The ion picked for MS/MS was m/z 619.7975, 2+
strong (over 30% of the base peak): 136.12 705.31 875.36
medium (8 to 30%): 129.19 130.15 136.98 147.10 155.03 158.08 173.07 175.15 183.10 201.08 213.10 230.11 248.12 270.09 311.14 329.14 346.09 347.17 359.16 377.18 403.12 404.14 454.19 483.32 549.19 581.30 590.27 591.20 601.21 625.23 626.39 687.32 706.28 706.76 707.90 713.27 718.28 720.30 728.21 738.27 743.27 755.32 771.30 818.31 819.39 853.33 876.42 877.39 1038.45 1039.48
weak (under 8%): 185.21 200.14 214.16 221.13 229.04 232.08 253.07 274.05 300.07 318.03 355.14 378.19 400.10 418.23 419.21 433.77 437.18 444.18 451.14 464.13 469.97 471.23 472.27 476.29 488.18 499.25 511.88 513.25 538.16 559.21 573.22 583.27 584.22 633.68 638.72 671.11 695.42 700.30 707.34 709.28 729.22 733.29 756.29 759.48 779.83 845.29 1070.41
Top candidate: EAYGLDNVETK (99%)
Modifications: none
Molecular formula: C53H83N13O21
Intensity explained: 42%
Backbone bonds with an ion: 9 of 10
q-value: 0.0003
Species: Trichodesmium erythraeum
Precursor neutral mass: 1237.580 Da
Peak annotations: imm Y at 136.12 | y8 at 875.36 | y6 at 705.31 | a2 at 173.07 | y3 at 377.18 | b3-18 at 346.09 | b2 at 201.08 | y8 13C at 876.42 | b2-18 at 183.10 | y7 at 818.31 | y2-18 at 230.11 | y5 at 590.27 | b4-18 at 403.12 | y3-18 at 359.16 | y1 at 147.10 | y2 at 248.12 | y9 at 1038.45 | y6-18 at 687.32 | y5-17 at 573.22 | y4 at 476.29 | y3 13C at 378.19 | b8-17 at 845.29

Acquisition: Sampled organism(s): Trichodesmium erythraeum IMS101. The proteins underwent trypsin digestion. Acquisition instrument: Orbitrap Fusion. Fragment masses are of low resolution, good to about 0.5 m/z.